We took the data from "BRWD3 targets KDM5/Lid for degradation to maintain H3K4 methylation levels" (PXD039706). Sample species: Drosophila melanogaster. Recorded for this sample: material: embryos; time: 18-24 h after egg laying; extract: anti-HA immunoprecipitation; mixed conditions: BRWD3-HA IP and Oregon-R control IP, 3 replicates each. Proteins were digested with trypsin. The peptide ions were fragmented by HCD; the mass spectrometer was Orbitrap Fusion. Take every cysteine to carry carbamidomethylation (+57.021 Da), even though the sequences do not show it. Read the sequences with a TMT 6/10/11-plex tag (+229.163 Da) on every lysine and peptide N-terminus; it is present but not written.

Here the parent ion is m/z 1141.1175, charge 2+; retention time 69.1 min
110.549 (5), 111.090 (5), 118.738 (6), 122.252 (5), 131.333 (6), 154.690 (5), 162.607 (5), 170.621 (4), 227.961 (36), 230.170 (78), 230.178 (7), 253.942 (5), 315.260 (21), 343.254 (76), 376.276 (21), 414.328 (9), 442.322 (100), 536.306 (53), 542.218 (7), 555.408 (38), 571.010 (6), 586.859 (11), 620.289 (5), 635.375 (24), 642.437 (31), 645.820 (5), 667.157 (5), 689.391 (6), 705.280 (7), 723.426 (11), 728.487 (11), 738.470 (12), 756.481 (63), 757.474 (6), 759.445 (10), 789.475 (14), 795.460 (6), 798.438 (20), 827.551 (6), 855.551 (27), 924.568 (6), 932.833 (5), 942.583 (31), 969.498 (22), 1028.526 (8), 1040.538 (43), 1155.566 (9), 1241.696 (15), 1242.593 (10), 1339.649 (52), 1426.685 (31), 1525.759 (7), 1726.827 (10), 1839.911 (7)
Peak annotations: 376.276 [y1]; 536.306 [y2]; 635.375 [y3]; 798.438 [y4]; 969.498 [y6]; 1040.538 [y7]; 1155.566 [y8]; 1242.593 [y9]; 1339.649 [y10]; 1426.685 [y11]; 1525.759 [y12]; 1726.827 [y14]; 1839.911 [y15]; 343.254 [b1]; 442.322 [b2]; 555.408 [b3]; 642.437 [b4]; 756.481 [b5]; 855.551 [b6]; 942.583 [b7]; 1241.696 [b10]; 738.470 [b5-H2O]; 924.568 [b7-H2O]; 315.260 [a1]; 414.328 [a2]; 728.487 [a5]; 827.551 [a6]; 542.218 [int PSDAGN]; 230.170 [tag ion]
Likeliest peptide: LVISNVSPSDAGNYVCK (secure)
PTMs: only the fixed ones
Chemical formula: C94[13C]8H167N23[15N]2O31S
Calculated mass: 2280.2190 Da
Intensity explained: 81%
Backbone bonds with an ion: 15 of 16
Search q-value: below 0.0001
Taxon: Drosophila melanogaster
Measured neutral mass: 2280.220 Da
Order not shown by the fragments: G12-N13